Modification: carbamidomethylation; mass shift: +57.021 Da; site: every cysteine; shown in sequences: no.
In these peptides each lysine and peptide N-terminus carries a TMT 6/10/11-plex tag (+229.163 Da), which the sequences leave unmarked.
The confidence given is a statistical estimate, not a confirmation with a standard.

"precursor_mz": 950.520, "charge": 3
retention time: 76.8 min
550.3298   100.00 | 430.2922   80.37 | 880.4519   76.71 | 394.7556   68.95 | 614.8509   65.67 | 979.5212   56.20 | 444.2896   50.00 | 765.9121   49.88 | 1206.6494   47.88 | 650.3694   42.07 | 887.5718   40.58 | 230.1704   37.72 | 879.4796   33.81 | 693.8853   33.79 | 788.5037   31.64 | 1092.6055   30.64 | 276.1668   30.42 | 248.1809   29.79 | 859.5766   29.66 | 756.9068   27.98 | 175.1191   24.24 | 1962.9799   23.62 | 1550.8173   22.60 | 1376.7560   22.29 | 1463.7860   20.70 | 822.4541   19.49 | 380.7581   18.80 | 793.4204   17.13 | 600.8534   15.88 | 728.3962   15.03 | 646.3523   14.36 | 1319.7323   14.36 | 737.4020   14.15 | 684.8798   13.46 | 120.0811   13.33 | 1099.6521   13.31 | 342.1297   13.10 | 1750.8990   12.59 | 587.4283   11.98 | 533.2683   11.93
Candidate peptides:
  KSNVPDEASSGLNLVSFLQETR [99%]
Backbone bonds with an ion: 18 of 21
Source protein: Protein translocase subunit SecE (secE, Q31QK1)
Residues: 12-33
Protein's organism: Synechococcus elongatus
Observed mass: 2848.538 Da
Order not shown by the fragments: S2-N3, P5-D6, Q19-E20
Labelled peaks: 120.0811 Imm-F, 175.1191 y1, 230.1704 whole tag, 276.1668 y2, 342.1297 int. PDE, 394.7556 b3 2+, 444.2896 b4 2+, 533.2683 y4, 550.3298 b6 2+, 587.4283 b1, 614.8509 b7 2+, 646.3523 y5, 650.3694 b8 2+, 684.8798 b9-H2O 2+, 693.8853 b9 2+, 728.3962 b10-H2O 2+, 737.4020 b10 2+, 756.9068 b11-H2O 2+, 765.9121 b11 2+, 788.5037 b3, 793.4204 y6, 822.4541 b12 2+, 859.5766 a4, 879.4796 b13 2+, 880.4519 y7, 887.5718 b4, 979.5212 y8, 1092.6055 y9, 1099.6521 b6, 1206.6494 y10, 1319.7323 y11, 1376.7560 y12, 1463.7860 y13, 1550.8173 y14, 1750.8990 y16, 1962.9799 y18

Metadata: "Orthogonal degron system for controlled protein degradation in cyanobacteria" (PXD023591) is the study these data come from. Biological source: Synechococcus elongatus PCC 7942 = FACHB-805. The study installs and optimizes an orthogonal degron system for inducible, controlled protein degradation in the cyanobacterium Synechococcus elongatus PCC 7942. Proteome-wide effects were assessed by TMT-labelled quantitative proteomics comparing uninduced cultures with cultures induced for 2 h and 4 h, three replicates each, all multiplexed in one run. Sample conditions: strain: PCC 7942; method: TMT labelling, nanoLC-MS/MS Q Exactive HF-X, HCD DDA; mixed conditions: uninduced, 2 h induced, 4 h induced degron system (3 replicates each). The digesting enzyme was trypsin.